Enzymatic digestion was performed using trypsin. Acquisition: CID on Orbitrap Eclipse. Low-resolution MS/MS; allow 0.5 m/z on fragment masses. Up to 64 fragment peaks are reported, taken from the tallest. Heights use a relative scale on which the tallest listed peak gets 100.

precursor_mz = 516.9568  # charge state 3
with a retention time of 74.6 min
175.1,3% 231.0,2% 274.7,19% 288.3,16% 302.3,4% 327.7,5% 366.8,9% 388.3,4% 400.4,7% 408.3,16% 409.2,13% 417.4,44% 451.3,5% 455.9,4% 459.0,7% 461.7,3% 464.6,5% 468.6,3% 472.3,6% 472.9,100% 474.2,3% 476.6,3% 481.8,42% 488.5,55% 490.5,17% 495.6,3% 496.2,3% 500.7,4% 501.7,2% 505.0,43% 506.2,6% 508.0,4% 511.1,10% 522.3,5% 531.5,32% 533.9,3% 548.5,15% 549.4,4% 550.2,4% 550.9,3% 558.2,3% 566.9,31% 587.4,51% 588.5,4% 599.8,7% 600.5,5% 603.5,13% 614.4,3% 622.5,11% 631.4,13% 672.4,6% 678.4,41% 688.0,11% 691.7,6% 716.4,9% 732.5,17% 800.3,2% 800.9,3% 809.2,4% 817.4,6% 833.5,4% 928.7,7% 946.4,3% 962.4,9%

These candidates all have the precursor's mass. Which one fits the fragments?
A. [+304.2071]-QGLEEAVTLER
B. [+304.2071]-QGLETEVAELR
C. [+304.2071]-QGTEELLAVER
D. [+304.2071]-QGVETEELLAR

The answer is B, [+304.2071]-QGLETEVAELR. Matched b and y ions by option: 10 for A, 15 for B, 5 for C and 3 for D.

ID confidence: firm, 99%
Annotated peaks:
- y(1), 175.1
- y(2), 288.3
- y(4), 488.5
- y(5), 587.4
- y(6), 716.4
- y(7), 817.4
- b(2), 490.5
- b(3), 603.5
- b(4), 732.5
- b(4)^2+, 366.8
- b(5), 833.5
- b(6)^2+, 481.8
- b(7)^2+, 531.5
- b(8)^2+, 566.9
- b(9)^2+, 631.4
- b(10)^2+, 688.0
- b(5)-H2O^2+, 408.3
- b(6)-H2O^2+, 472.9
- b(9)-H2O^2+, 622.5
- y(3) or b(5)^2+, 417.4
- parent-H2O^3+, 511.1
- y(5) M+1, 588.5